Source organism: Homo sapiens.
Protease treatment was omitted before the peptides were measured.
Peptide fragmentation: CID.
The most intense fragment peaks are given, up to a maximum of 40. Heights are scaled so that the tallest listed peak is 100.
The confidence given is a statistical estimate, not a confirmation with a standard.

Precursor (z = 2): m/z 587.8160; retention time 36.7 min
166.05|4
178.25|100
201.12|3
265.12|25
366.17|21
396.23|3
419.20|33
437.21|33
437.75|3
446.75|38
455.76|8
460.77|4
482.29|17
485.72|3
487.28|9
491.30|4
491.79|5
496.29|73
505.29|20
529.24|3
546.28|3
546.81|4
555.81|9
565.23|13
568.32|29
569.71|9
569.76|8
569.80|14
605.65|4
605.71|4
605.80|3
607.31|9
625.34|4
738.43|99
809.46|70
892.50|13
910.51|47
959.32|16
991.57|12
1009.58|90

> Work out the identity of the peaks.
738.43 (b8); 1009.58 (b11); 496.29 (b11-H2O++); 809.46 (b9); 910.51 (b10); 446.75 (b10-H2O++); 437.21 (y4); 419.20 (y4-H2O); 568.32 (b6); 265.12 (y2); 366.17 (y3); 505.29 (b11++); 892.50 (b10-H2O); 991.57 (b11-H2O); 607.31 (y6); 555.81 (prec-CH4SO++); 455.76 (b10++); 166.05 (y1); 625.34 (b7); 201.12 (y2-CH4SO); 396.23 (b9-H2O++)

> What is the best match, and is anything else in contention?
TPRGGVGIATVM[Oxidation]
ID confidence: 0.99

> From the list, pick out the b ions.
b6, b7, b8, b9, b10 and b11.

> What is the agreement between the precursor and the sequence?
theoretical_mz=587.8161; error=-0.1 ppm.